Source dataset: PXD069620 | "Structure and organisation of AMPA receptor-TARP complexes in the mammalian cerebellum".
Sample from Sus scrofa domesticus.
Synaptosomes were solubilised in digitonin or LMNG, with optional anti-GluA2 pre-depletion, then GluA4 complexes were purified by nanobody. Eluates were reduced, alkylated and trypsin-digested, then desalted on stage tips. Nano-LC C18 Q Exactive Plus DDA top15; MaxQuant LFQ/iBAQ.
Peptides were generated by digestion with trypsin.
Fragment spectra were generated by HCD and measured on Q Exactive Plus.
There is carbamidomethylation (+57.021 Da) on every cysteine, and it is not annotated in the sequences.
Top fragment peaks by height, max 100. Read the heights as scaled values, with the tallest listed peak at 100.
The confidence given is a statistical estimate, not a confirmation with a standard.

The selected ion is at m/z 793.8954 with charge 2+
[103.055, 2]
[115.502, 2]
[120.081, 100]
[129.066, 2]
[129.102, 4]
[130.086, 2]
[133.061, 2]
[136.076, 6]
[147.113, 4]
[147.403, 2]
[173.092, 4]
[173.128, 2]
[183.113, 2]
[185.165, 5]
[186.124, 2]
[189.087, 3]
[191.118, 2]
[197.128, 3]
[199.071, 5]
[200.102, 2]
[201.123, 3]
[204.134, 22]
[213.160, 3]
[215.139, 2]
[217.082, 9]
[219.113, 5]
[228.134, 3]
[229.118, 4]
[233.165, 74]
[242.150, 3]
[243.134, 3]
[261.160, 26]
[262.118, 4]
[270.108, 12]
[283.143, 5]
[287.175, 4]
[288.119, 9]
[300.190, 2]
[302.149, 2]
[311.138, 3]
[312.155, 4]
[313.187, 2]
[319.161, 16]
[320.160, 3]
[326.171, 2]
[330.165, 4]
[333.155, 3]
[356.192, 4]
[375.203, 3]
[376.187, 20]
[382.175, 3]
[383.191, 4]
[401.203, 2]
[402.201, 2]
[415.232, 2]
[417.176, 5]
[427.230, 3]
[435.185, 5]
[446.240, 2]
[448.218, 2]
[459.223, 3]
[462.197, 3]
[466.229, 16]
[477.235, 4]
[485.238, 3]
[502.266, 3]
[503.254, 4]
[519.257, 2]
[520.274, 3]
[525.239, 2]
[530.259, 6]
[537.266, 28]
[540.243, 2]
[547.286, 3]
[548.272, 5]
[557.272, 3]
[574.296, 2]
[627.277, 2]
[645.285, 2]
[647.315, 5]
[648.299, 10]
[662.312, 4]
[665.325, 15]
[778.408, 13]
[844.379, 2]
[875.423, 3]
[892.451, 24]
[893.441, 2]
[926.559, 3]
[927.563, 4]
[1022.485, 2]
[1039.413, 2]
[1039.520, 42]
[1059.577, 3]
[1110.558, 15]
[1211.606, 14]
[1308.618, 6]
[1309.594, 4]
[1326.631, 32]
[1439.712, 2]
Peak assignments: 120.081 [immonium F]; 233.165 [a2]; 1039.520 [y9]; 1326.631 [y12]; 537.266 [y5]; 261.160 [b2]; 892.451 [y8]; 204.134 [y2]; 376.187 [b3]; 466.229 [y4]; 319.161 [y3]; 1110.558 [y10]; 665.325 [y6]; 1211.606 [y11]; 778.408 [y7]; 270.108 [internal DTA-H2O]; 648.299 [y6-NH3]; 217.082 [internal DT]; 288.119 [internal DTA]; 1308.618 [y12-H2O]; 530.259 [b5-H2O]; 647.315 [y6-H2O]; 199.071 [internal DT-H2O]; 219.113 [internal AF]; 548.272 [b5]; 435.185 [internal DTAF]; 229.118 [internal LD]; 262.118 [internal FN]; 129.102 [y1-H2O]; 330.165 [internal LDT]; 356.192 [internal NLQ]; 312.155 [internal LDT-H2O]; 1309.594 [y12-NH3]; 477.235 [b4]; 147.113 [y1]; 173.092 [internal TA]; 333.155 [internal AFN]; 320.160 [internal TAF]; 459.223 [b4-H2O]; 427.230 [internal NLQA]; 242.150 [internal LQ]; 201.123 [internal LD-CO]; 189.087 [internal DT-CO]; 520.274 [a5]; 375.203 [internal FNL]; 875.423 [y8-NH3]; 462.197 [internal QAFD]; 228.134 [internal NL]; 186.124 [y2-H2O]; 448.218 [y4-H2O]; 446.240 [internal AFNL]; 191.118 [internal AF-CO]; 1022.485 [y9-NH3]; 302.149 [internal TAF-H2O]; 130.086 [y1-NH3]; 401.203 [internal LDTA]; 519.257 [y5-H2O]; 313.187 [internal LQA]; 200.102 [internal QA]; 1439.712 [y13]
Putative IDs:
#1 FLDTAFNLQAFDGK, probability 99%
Modified residues: none; Matched intensity: 85%; Backbone bonds with an ion: 13 of 13; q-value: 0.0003; Precursor neutral mass: 1585.776 Da; Order not shown by the fragments: none